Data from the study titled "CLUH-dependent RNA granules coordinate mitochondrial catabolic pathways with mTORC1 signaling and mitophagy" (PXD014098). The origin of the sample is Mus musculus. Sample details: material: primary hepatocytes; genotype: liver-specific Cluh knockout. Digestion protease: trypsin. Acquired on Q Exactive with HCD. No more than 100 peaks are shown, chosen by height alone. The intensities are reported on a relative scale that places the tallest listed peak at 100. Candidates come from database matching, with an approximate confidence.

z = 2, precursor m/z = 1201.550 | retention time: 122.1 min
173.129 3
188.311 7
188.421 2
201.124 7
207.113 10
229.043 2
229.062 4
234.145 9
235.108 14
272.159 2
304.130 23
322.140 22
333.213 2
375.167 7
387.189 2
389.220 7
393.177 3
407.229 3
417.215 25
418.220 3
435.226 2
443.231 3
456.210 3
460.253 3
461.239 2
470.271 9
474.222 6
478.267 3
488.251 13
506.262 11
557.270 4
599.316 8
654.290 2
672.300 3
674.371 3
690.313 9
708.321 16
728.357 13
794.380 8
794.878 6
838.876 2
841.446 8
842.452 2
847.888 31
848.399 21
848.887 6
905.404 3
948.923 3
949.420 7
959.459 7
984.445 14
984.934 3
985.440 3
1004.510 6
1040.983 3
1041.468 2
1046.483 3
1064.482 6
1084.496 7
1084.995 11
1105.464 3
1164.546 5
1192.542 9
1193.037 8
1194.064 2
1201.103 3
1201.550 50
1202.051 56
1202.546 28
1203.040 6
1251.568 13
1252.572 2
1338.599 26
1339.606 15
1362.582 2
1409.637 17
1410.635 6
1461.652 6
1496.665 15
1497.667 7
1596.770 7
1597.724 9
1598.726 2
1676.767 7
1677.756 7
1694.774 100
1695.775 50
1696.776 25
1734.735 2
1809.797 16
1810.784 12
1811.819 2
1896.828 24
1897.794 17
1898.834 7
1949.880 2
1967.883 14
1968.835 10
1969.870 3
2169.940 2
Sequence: SFSIASDPTSASSC[+57.0215]YLEEHVSK
Reliability: very strong
Other candidates: n/a
Elemental formula: C102H156N26O39S
Calculated monoisotopic mass: 2401.0744 Da
Share of listed intensity explained: 80%
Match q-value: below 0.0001
Order taken from the database: S1-F2, S21-K22
Peak identities: 173.129 internal SI-CO, 201.124 internal SI, 207.113 a_2+, 234.145 y_2+, 235.108 b_2+, 272.159 internal SIA, 304.130 b_3-H2O+, 322.140 b_3+, 333.213 y_3+, 387.189 internal IASD, 407.229 a_4+, 417.215 b_4-H2O+, 418.220 b_4-H2O+ iso1, 435.226 b_4+, 470.271 y_4+, 478.267 a_5+, 488.251 b_5-H2O+, 506.262 b_5+, 599.316 y_5+, 690.313 b_7-H2O+, 708.321 b_7+, 728.357 y_6+, 838.876 y_15-H2O++, 841.446 y_7+, 842.452 y_7+ iso1, 847.888 y_15++, 905.404 y_16++, 948.923 y_17++, 949.420 y_17++ iso1, 984.445 y_18++, 1004.510 y_8+, 1040.983 y_19++, 1046.483 b_11-H2O+, 1064.482 b_11+, 1084.496 y_20++, 1084.995 y_20++ iso1, 1164.546 y_9+, 1192.542 precursor-H2O++, 1193.037 precursor-H2O++ iso1, 1201.550 precursor++, 1202.051 precursor++ iso1, 1202.546 precursor++ iso2, 1203.040 precursor++ iso3, 1251.568 y_10+, 1252.572 y_10+ iso1, 1338.599 y_11+, 1339.606 y_11+ iso1, 1409.637 y_12+, 1410.635 y_12+ iso1, 1496.665 y_13+, 1497.667 y_13+ iso1, 1597.724 y_14+, 1598.726 y_14+ iso1, 1676.767 y_15-H2O+, 1694.774 y_15+, 1695.775 y_15+ iso1, 1696.776 y_15+ iso2, 1809.797 y_16+, 1896.828 y_17+, 1949.880 y_18-H2O+, 1967.883 y_18+